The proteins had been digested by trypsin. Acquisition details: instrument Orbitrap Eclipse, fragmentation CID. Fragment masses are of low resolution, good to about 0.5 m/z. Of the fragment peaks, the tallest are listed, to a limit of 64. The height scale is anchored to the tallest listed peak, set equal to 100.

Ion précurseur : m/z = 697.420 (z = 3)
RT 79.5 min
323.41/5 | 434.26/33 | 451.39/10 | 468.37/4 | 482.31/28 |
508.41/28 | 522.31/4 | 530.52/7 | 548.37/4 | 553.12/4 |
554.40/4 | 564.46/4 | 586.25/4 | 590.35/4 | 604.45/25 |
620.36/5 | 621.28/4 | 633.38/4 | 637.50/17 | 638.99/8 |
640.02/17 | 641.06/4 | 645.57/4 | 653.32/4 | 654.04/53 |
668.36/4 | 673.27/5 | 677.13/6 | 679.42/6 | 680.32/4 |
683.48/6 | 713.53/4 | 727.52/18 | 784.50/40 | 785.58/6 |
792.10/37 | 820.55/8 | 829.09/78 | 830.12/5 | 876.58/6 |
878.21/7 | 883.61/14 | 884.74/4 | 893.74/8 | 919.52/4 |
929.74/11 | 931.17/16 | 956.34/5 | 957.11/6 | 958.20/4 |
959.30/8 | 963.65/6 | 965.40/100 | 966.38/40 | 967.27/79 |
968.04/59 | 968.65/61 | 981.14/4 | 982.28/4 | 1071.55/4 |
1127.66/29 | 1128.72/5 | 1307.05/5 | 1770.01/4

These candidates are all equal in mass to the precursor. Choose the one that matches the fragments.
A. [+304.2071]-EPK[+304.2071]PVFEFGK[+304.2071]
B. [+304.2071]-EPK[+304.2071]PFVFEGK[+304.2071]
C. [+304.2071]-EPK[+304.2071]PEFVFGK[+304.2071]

B fits best. The counts of b and y ions that match are 15 for A, 18 for B and 11 for C.

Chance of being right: 99%
Ion assignments:
829.09 → y9++
654.04 → b6++
784.50 → y4
792.10 → b8++
434.26 → b1
1127.66 → y7
482.31 → b3++
508.41 → y2
604.45 → b5++
727.52 → b7++
637.50 → y3
883.61 → y5
451.39 → y1
963.65 → b3
785.58 → y4 isotope
620.36 → y3-NH3
1128.72 → y7 isotope
884.74 → y5 isotope
564.46 → y7++